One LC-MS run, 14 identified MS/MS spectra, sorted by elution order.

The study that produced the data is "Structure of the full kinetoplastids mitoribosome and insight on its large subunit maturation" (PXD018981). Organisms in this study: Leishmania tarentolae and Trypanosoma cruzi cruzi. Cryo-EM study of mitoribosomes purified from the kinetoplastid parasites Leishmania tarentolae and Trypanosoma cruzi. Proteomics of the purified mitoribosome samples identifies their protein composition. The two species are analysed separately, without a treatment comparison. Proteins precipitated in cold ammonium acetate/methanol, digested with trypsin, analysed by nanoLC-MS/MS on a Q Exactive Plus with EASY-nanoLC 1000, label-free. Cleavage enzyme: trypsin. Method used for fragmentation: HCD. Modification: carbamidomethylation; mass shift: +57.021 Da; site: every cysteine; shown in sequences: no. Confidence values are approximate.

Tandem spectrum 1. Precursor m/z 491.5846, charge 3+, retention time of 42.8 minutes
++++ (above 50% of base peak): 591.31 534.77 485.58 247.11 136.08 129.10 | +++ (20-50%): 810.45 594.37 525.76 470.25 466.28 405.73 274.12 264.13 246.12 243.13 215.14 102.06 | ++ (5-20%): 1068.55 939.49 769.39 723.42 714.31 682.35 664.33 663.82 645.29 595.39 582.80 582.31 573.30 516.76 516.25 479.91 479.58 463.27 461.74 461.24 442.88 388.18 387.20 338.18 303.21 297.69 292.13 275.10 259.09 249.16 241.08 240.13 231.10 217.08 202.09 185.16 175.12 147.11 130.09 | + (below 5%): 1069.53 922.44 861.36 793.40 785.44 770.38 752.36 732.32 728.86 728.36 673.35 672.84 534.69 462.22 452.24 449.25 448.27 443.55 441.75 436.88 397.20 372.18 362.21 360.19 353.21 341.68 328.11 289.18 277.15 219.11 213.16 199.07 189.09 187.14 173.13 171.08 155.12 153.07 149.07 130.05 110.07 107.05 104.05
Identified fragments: E immonium at 102.06, y1-H2O at 129.10, y1-NH3 at 130.09, Y immonium at 136.08, y1 at 147.11, int ES-CO at 189.09, int ES-H2O at 199.07, int LE-CO at 215.14, int ES at 217.08, int EE-CO at 231.10, int EE-H2O at 241.08, int LE at 243.13, int YL-CO at 249.16, int EE at 259.09, a2 at 264.13, b2-H2O at 274.12, b2-NH3 at 275.10, int YL at 277.15, y4-NH3++ at 289.18, b2 at 292.13, y4++ at 297.69, y2 at 303.21, y5-H2O++ at 353.21, int LEE at 372.18, b3-H2O at 387.20, b3-NH3 at 388.18, y6++ at 405.73, y3-H2O at 448.27, y3-NH3 at 449.25, y7-H2O++ at 461.24, y7-NH3++ at 461.74, y3 at 466.28, y7++ at 470.25, precursor-H2O+++ at 485.58, b4-H2O at 516.25, y8-H2O++ at 525.76, y8++ at 534.77, y9-H2O++ at 582.31, y9-NH3++ at 582.80, y9++ at 591.31, y4 at 594.37, b5-H2O at 645.29, b10++ at 663.82, y10-NH3++ at 664.33, y10++ at 672.84, y10++ M+1 at 673.35, y5 at 723.42, b6-H2O at 732.32, y6 at 810.45, b7-H2O at 861.36, y7 at 939.49
Candidate: QYLEESEKYRK
Confidence: 99%
Alternative assignments: nothing close

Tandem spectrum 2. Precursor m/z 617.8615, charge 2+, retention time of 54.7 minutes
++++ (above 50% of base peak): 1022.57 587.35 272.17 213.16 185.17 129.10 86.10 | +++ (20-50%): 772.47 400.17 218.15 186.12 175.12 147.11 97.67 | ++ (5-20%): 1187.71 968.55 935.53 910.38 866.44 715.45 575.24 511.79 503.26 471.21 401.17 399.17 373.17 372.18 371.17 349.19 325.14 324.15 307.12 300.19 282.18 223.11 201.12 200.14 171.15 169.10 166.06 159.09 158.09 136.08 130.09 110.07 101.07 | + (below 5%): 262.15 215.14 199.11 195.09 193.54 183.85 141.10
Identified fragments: L/I immonium at 86.10, Y immonium at 136.08, y1-NH3 at 158.09, y1 at 175.12, a2 at 185.17, int GK at 186.12, b2 at 213.16, int LT at 215.14, b3-H2O at 282.18, b3 at 300.19, int YGK at 349.19, y9++ at 511.79, y5 at 587.35, y6 at 715.45, y7 at 772.47, y8 at 935.53, y9 at 1022.57
Candidate: LVSYGKPLTTR
Confidence: 99%
Alternative assignments: nothing close

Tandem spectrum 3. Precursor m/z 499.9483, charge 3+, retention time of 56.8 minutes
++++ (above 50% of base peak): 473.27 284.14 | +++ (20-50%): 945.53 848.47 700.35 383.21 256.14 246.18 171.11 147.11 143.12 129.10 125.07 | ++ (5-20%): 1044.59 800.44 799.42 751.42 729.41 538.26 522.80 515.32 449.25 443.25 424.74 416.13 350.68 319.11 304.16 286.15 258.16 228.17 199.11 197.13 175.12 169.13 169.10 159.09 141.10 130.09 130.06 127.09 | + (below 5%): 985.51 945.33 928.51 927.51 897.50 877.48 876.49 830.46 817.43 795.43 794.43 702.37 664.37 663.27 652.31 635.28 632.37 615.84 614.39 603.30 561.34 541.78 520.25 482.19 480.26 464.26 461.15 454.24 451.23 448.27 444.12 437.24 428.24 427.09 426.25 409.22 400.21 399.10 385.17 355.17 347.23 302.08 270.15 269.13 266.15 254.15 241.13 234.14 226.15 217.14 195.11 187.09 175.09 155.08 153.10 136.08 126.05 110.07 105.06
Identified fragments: H immonium at 110.07, y1-H2O at 129.10, y1-NH3 at 130.09, a2 at 143.12, y1 at 147.11, b2-H2O at 153.10, W immonium at 159.09, b2 at 171.11, y2-H2O at 228.17, y2 at 246.18, int APW at 355.17, int PWV at 383.21, y7++ at 424.74, a4 at 426.25, y11+++ at 443.25, int PPPR at 448.27, b4 at 454.24, y8-H2O++ at 464.26, y8++ at 473.27, int PWVP at 480.26, y9++ at 522.80, int PPRHD at 603.30, y10++ at 615.84, y11++ at 664.37, int PPPRHD at 700.35, int PPRHDV at 702.37, b7-H2O at 729.41, y6 at 751.42, y7-H2O at 830.46, y7 at 848.47, y8-H2O at 927.51, y8 at 945.53, y9 at 1044.59
Candidate: VAPWVPPPRHDVK
Confidence: 99%
Alternative assignments: nothing close

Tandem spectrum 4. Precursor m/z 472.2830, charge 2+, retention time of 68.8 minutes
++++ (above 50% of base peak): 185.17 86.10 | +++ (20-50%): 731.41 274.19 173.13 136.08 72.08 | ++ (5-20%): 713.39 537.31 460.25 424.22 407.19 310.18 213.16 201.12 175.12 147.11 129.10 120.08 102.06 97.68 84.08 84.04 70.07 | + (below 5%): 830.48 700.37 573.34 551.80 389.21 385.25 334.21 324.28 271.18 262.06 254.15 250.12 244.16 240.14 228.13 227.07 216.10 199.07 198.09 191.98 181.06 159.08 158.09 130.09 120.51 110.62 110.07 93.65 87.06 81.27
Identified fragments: V immonium at 72.08, L/I immonium at 86.10, y1-NH3 at 158.09, int GT at 159.08, y1 at 175.12, a2 at 185.17, b2 at 213.16, y2 at 274.19, y3 at 389.21, y4 at 460.25, y5 at 573.34, y7-H2O at 713.39, y7 at 731.41, y8 at 830.48
Candidate: LVGTIADVR
Confidence: 99%
Alternative assignments: nothing close

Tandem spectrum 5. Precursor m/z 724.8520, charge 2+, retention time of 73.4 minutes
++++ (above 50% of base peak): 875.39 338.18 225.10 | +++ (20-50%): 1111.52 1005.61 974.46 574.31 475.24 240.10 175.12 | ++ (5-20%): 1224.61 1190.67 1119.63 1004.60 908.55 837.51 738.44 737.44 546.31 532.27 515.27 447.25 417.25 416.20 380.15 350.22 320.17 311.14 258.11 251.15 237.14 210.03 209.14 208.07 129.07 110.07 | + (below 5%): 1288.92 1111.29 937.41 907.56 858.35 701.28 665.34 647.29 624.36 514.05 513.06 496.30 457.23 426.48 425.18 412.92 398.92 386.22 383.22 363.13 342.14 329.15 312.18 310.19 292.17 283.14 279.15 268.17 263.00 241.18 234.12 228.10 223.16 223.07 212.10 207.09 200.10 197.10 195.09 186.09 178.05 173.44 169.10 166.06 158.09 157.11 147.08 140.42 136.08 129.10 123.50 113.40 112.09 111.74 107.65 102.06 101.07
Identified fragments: E immonium at 102.06, H immonium at 110.07, R-NH3 immonium at 112.09, y1-H2O at 157.11, y1-NH3 at 158.09, y1 at 175.12, a2 at 197.10, b2-H2O at 207.09, int HV-CO at 209.14, int HI-CO at 223.16, b2 at 225.10, int HV at 237.14, int HI at 251.15, a3 at 310.19, b3-H2O at 320.17, b3 at 338.18, int IHV at 350.22, y3 at 417.25, a4 at 447.25, b4-H2O at 457.23, b4 at 475.24, y4 at 532.27, a5 at 546.31, b5 at 574.31, int PMDDLE at 701.28, y7 at 875.39, y8 at 974.46, y9 at 1111.52, y10 at 1224.61
Candidate: SHIHVPMDDLER
Confidence: 99%
Alternative assignments: nothing close

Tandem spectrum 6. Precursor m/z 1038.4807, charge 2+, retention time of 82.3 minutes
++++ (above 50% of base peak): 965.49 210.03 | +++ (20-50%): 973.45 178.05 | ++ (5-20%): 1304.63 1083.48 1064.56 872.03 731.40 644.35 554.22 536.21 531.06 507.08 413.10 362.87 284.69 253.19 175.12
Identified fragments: y1 at 175.12, b5-H2O at 536.21, b5 at 554.22, y5 at 644.35, y6 at 731.40, y8 at 965.49, y9 at 1064.56
Candidate: AAM[+15.9949]YTGDAQSVPHSPLQMR
Confidence: 90%
Alternative assignments: nothing close

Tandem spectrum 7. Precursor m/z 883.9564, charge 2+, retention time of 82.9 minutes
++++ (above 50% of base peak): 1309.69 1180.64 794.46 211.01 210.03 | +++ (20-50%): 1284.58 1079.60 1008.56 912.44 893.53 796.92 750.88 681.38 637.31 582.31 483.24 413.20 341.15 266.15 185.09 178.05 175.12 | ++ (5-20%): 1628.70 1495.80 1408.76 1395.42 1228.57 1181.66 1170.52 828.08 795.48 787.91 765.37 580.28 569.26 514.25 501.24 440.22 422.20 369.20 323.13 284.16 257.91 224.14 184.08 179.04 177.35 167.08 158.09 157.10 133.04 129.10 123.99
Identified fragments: int SP-CO at 157.10, y1-NH3 at 158.09, int SP-H2O at 167.08, y1 at 175.12, int SP at 185.09, int PSV-H2O at 266.15, int PSV at 284.16, b4-H2O at 341.15, y3 at 369.20, int PSVE at 413.20, b5-H2O at 440.22, y4 at 483.24, int PSVET at 514.25, b6-H2O at 569.26, y5 at 582.31, y6 at 681.38, y15-H2O++ at 787.91, y7 at 794.46, y15++ at 796.92, y8 at 893.53, y9 at 1008.56, y10 at 1079.60, y11 at 1180.64, y12 at 1309.69, y13 at 1408.76, y14 at 1495.80
Candidate: SSPSVETADVLVVNGHR
Confidence: 99%
Alternative assignments: nothing close
Looks chimeric with: FSSCGGGGGSFGAGGGFGSR, charge 2, m/z 883.37; its peaks: y6 at 580.28, y7 at 637.31, y9 at 765.37, y10 at 912.44, y14 at 1170.52, y16 at 1284.58

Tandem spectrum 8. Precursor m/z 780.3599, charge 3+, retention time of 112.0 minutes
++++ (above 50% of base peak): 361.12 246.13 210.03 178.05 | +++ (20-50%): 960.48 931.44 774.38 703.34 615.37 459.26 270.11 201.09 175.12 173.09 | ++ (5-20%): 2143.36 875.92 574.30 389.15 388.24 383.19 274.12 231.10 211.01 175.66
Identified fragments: y1 at 175.12, int AEC at 361.12, y4 at 388.24, int CID at 389.15, y5 at 459.26, y6 at 574.30, y7 at 703.34, y8 at 774.38, b8 at 931.44, y10 at 960.48
Candidate: RAECIDSVTESMSVAEDAAAAR
Confidence: 90%
Alternative assignments: nothing close

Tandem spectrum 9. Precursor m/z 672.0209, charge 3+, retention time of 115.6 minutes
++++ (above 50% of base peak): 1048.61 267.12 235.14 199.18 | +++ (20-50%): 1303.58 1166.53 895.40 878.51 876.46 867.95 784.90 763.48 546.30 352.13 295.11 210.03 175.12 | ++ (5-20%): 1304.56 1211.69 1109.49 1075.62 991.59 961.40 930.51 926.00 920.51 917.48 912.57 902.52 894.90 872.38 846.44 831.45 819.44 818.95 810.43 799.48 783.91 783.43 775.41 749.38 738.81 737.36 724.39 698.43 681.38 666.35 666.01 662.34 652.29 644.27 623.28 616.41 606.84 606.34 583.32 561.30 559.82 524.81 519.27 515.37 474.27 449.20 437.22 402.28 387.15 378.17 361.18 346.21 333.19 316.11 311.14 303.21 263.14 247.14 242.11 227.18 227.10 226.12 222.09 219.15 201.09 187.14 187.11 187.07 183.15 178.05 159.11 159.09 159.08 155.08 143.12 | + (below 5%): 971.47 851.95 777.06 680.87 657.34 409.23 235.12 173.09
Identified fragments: W immonium at 159.09, y1 at 175.12, a2 at 235.14, b2 at 263.14, b3 at 378.17, b4 at 449.20, y13+++ at 546.30, precursor-H2O+++ at 666.01, precursor-NH3+++ at 666.35, y10-NH3++ at 680.87, y10-NH3++ M+1 at 681.38, y11-NH3++ at 724.39, y12++ at 783.43, y13-NH3++ at 810.43, y13++ at 818.95, y14-NH3++ at 867.95, y14++ at 876.46, y15-NH3++ at 917.48, y15++ at 926.00
Candidate: YVDATSPWRNPLRWPR
Confidence: 90%
Alternative assignments: nothing close
Looks chimeric with: LIDAEAVHGDEQAFWSAR, charge 3, m/z 672.33; its peaks: b2 at 227.18, y3 at 333.19, y4 at 519.27, y10 at 1166.53, y11 at 1303.58

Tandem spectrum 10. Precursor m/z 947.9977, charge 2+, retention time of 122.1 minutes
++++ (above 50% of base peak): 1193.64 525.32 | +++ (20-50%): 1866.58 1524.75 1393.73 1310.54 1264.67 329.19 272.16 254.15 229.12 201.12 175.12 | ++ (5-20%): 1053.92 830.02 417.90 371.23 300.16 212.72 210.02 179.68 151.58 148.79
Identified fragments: y1 at 175.12, int SI at 201.12, b3-H2O at 254.15, b3 at 272.16, y3 at 329.19, b4 at 371.23, y5 at 525.32, y11 at 1193.64, y12 at 1264.67, y13 at 1393.73, y14 at 1524.75
Candidate: ASIVMEAPSSFHIPVPGR
Confidence: 90%
Alternative assignments: nothing close

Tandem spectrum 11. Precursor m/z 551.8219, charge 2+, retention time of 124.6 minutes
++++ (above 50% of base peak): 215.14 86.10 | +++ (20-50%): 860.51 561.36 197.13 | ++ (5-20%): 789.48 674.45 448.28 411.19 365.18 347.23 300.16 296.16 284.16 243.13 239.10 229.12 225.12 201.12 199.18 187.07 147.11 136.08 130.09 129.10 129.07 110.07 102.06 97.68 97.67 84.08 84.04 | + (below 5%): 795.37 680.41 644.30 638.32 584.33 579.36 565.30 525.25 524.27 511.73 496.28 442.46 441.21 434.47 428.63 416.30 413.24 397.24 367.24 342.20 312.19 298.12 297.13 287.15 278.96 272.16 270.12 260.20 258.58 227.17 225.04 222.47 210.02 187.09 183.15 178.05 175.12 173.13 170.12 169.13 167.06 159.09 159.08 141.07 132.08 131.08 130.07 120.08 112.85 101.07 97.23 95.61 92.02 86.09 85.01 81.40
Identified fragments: E-H2O immonium at 84.04, K-NH3 immonium at 84.08, L/I immonium at 86.10, a1 at 102.06, y1-H2O at 129.10, y1-NH3 at 130.09, y1 at 147.11, int AD-CO at 159.08, int SL-CO at 173.13, int AD at 187.07, int IL-CO at 199.18, int SL at 201.12, a2 at 215.14, b2-H2O at 225.12, int IL at 227.17, int DI at 229.12, b2 at 243.13, y2 at 260.20, b3-H2O at 296.16, int IAD at 300.16, int DIL at 342.20, y3 at 347.23, b4-H2O at 411.19, int IADI at 413.24, y4 at 448.28, b5-H2O at 524.27, y5 at 561.36, y6 at 674.45, y7 at 789.48, y8 at 860.51
Candidate: EIADILTSLK
Confidence: 99%
Alternative assignments: nothing close

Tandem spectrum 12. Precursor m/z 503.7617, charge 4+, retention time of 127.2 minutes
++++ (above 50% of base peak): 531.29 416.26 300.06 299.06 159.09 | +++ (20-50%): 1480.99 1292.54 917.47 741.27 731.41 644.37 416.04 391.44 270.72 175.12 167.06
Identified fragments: W immonium at 159.09, y1 at 175.12, y3 at 416.26, y4 at 531.29, y5 at 644.37, y6 at 731.41, y7 at 917.47
Candidate: RKPWFDHQWSLDLQR
Confidence: 90%
Alternative assignments: nothing close

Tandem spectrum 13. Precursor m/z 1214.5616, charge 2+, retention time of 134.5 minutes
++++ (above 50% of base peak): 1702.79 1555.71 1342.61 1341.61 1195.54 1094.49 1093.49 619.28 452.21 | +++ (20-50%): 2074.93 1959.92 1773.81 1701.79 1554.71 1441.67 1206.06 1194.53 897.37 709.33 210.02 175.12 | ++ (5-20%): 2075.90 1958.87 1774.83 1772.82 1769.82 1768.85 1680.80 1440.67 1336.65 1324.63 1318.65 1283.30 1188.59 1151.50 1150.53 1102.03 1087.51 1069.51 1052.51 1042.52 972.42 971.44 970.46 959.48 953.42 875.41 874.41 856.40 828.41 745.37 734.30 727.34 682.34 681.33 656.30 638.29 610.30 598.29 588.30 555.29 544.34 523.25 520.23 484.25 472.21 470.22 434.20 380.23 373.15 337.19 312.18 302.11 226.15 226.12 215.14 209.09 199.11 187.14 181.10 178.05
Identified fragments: y1 at 175.12, a2 at 199.11, b2-H2O at 209.09, int PK at 226.15, int DW at 302.11, y2 at 312.18, b3-H2O at 337.19, int DWA at 373.15, b4-H2O at 452.21, b4 at 470.22, y3 at 472.21, y4 at 619.28, b5-H2O at 638.29, b5 at 656.30, b6-H2O at 709.33, b6 at 727.34, y5 at 734.30, int PKDWAF at 745.37, b7-H2O at 856.40, b7 at 874.41, b7 M+1 at 875.41, y6 at 897.37, b9-H2O at 1069.51, b9 at 1087.51, y8 at 1093.49, y8 M+1 at 1094.49, y9 at 1194.53, y9 M+1 at 1195.54, precursor-NH3++ at 1206.06, y10 at 1341.61, y11 at 1440.67, y12 at 1554.71, y13 at 1701.79, y14 at 1772.82
Candidate: EPKDWAFNVFTPVYDFCHR
Confidence: 99%
Alternative assignments: nothing close

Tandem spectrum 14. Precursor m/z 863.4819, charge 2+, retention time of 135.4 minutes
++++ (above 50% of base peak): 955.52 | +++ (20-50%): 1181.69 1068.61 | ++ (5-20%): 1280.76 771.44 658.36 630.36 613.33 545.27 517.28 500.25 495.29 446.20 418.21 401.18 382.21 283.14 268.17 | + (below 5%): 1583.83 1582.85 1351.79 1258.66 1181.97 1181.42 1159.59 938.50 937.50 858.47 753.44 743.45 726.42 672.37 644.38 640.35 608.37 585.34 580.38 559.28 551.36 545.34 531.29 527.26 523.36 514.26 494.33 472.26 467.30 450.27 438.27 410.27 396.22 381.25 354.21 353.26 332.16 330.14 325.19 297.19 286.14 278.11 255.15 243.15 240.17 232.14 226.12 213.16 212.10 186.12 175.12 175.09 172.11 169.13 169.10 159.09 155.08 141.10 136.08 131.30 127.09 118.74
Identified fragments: int GP-CO at 127.09, Y immonium at 136.08, int PA-CO at 141.10, int GP at 155.08, int PA at 169.10, y1 at 175.12, int GGP at 212.10, int VL at 213.16, int GPA at 226.12, y2 at 232.14, int PAV at 268.17, b3 at 278.11, int GGPA at 283.14, int GPAV at 325.19, int PAVL at 381.25, a5 at 418.21, b5 at 446.20, int PAVLL at 494.33, a6 at 517.28, b6-H2O at 527.26, b6 at 545.27, y5 at 545.34, a7 at 630.36, b7-H2O at 640.35, b7 at 658.36, a8 at 743.45, y15++ at 753.44, b8 at 771.44, y8 at 858.47, b10-H2O at 937.50, y9-NH3 at 938.50, b10 at 955.52, y10 at 1068.61, y11 at 1181.69, y12 at 1280.76, y13 at 1351.79
Candidate: YGGPAVLLPSPESLLGR
Confidence: 99%
Alternative assignments: nothing close